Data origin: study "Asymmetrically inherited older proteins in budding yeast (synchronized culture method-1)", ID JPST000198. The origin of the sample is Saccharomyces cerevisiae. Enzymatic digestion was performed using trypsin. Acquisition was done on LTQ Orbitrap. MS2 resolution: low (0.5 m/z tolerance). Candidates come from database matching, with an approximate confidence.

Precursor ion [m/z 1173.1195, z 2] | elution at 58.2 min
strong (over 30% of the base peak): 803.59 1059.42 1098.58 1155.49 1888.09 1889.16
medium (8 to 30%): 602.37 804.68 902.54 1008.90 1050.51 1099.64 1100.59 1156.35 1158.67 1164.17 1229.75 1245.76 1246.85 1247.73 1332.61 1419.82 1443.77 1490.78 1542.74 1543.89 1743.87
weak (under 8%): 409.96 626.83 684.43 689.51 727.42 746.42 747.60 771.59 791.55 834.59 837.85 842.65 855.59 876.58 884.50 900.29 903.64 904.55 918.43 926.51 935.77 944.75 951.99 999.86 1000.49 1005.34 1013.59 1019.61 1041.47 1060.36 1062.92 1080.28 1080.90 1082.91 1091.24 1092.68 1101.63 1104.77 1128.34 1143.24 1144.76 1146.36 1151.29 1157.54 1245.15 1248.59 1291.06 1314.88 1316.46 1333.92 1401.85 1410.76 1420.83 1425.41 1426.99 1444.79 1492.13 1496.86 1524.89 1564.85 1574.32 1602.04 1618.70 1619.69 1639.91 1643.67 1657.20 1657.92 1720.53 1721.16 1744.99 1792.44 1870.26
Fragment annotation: 602.37 is y6, 689.51 is y7 +S, 746.42 is y8 +G, 803.59 is y9 +G, 902.54 is y10 +V, 1098.58 is y12 +PV, 1245.76 is y13 +F, 1332.61 is y14 +S, 1419.82 is y15 +S, 1490.78 is y16 +A, 1888.09 is y20, 944.75 is y20^2, 1008.90 is y21^2 +K, 1059.42 is y22^2 +T, 855.59 is b8, 926.51 is b9 +A, 1013.59 is b10 +S, 1100.59 is b11 +S, 1247.73 is b12 +F, 1443.77 is b14 +PV, 1542.74 is b15 +V, 1743.87 is b18 +GGS, 884.50 is y10-H2O, 1314.88 is y14-H2O, 1229.75 is b12-H2O, 1524.89 is b15-H2O, 1164.17 is prec-H2O^2, 747.60 is y8 13C, 804.68 is y9 13C, 903.64 is y10 13C, 1099.64 is y12 13C, 1101.63 is b11 13C, 1246.85 is y13 13C, 1248.59 is b12 13C, 1420.83 is y15 13C, 1444.79 is b14 13C, 1543.89 is b15 13C, 1744.99 is b18 13C, 1889.16 is y20 13C
Proposed sequence: VETKPATQASSFPVVGGSPSVATK
Posterior probability: 99%
Not ruled out: n/a
Modifications: none
Chemical formula: C103H169N27O35
Theoretical neutral mass: 2344.2274 Da
Explained intensity: 76%
Protein's organism: Saccharomyces cerevisiae
Observed mass: 2344.224 Da
Residues whose order the peaks leave open: V1-E2, P5-Q8, P13-V14, P19-K24